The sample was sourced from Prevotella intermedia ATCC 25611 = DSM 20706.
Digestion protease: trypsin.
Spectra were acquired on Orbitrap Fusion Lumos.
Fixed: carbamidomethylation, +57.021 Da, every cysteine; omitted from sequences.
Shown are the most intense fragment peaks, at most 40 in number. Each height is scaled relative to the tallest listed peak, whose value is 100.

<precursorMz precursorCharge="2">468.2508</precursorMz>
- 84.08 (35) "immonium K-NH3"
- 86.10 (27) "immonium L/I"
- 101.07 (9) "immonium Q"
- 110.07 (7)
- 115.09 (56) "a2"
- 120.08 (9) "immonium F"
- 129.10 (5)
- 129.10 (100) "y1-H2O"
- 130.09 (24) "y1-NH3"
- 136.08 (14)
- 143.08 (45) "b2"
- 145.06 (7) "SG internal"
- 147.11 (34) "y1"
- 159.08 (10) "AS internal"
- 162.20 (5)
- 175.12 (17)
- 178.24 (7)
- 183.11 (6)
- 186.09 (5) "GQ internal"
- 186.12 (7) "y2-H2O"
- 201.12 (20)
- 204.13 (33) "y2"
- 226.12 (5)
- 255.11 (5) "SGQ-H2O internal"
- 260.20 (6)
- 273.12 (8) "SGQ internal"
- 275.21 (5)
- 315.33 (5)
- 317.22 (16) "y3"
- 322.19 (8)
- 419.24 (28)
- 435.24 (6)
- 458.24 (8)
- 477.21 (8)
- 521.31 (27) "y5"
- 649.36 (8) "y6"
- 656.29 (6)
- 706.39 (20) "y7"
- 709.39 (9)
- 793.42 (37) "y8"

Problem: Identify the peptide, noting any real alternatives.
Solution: AASGQGFIGK
Reliability: 99%

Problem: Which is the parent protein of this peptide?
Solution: Porin (CTM58_05510, A0A2M8TUI8), residues 234 to 243; it is shared, with other genes numbering 13.

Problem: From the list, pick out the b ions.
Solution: b2.

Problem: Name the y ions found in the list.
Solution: y1, y2, y3, y5, y6, y7 and y8.

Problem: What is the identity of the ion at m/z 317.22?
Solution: mz=317.22; ion=y3; description=the last 3 residues (IGK), charge 1+